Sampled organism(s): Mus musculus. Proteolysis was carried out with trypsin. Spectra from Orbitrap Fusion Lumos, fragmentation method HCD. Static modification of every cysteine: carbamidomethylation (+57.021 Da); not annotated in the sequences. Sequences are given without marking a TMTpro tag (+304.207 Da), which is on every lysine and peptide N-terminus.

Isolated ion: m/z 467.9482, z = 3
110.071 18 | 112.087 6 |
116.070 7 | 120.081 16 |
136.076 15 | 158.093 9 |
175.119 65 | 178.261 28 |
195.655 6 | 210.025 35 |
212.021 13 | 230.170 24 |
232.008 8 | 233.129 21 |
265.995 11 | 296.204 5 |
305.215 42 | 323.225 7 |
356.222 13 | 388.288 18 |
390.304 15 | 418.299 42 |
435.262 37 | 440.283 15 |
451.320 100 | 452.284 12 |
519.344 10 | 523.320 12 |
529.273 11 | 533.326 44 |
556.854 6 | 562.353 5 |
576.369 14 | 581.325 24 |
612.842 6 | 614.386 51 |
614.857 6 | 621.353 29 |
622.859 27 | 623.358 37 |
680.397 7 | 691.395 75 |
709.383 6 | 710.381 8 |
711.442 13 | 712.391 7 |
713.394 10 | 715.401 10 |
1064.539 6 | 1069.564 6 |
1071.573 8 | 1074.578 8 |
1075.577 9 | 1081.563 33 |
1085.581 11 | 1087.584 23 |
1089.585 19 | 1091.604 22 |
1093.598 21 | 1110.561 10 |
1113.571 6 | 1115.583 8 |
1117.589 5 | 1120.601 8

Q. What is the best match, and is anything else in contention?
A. ITGDPYK
Posterior probability: 0.98

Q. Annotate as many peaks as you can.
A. 451.320 -> y1 +K; 614.386 -> y2 +Y; 711.442 -> y3 +P; 356.222 -> y3²⁺; 418.299 -> b1 +I; 519.344 -> b2 +T; 576.369 -> b3 +G; 691.395 -> b4 +D; 390.304 -> a1; 136.076 -> immonium Y; 305.215 -> intact tag

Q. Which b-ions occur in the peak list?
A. b1, b2, b3 and b4.

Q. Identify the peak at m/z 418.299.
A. Assignment for m/z 418.299: b1, i.e. the first residue (I), charge 1+.